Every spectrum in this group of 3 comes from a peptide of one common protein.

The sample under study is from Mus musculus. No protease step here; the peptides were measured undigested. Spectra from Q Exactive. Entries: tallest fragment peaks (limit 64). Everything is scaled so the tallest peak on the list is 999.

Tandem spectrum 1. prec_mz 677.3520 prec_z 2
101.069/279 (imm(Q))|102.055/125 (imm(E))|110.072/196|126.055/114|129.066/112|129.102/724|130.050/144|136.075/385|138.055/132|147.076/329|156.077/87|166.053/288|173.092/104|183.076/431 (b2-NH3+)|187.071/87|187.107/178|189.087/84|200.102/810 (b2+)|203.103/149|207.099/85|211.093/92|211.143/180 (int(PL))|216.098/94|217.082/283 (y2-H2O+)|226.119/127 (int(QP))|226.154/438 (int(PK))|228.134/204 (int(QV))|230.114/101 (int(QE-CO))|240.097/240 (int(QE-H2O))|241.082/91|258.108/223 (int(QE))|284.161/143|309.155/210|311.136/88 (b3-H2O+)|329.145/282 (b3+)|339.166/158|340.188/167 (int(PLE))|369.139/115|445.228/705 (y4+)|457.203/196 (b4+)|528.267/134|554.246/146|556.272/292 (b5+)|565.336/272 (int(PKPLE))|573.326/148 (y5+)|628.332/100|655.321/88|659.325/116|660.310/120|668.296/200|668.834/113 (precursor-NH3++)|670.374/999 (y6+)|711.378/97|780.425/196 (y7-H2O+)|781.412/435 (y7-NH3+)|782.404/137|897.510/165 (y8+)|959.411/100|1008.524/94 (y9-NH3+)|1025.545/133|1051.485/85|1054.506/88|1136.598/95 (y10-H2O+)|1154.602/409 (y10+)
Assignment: AQEQVQPKPLES (prob. 0.99)

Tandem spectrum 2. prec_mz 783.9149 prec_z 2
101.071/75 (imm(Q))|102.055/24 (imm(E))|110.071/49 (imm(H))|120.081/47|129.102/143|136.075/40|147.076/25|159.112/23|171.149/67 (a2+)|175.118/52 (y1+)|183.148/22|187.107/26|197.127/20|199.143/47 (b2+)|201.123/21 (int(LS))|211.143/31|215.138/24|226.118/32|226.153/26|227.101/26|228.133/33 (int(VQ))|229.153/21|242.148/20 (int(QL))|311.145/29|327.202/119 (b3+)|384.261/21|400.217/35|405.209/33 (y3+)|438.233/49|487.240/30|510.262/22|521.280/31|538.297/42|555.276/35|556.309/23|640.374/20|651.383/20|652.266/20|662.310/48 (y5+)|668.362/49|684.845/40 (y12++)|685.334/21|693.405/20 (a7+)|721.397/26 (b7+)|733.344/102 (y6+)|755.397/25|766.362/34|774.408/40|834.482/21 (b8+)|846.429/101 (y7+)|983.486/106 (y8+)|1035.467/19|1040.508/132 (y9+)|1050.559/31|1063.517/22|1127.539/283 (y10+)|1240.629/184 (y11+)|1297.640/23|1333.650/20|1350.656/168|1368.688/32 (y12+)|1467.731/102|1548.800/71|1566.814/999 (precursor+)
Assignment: VVQLSGHLAQETER (prob. 0.99)

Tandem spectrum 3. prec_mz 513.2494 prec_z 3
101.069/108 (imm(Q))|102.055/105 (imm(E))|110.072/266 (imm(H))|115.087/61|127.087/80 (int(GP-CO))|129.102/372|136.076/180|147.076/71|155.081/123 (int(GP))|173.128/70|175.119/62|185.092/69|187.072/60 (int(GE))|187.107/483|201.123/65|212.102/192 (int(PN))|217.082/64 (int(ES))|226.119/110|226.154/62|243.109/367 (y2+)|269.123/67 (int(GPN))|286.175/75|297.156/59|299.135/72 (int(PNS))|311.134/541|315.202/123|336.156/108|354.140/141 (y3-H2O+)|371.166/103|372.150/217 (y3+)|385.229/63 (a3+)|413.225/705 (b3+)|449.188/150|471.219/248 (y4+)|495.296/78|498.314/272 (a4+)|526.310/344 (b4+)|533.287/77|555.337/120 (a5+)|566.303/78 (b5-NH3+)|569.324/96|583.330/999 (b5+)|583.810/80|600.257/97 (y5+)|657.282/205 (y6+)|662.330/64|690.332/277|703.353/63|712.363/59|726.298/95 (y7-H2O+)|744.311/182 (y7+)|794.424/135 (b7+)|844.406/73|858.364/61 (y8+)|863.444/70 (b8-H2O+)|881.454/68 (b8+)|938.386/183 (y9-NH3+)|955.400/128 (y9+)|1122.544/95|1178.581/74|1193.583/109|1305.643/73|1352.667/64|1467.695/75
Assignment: RQQLGPNSGEVESH (prob. 0.99)

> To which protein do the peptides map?
Apolipoprotein A-IV (Apoa4, P06728).

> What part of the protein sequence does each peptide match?
VVQLSGHLAQETER (84-97), RQQLGPNSGEVESH (326-339), AQEQVQPKPLES (384-395).

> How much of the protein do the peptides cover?
In residues: 40 of 395, or 10%.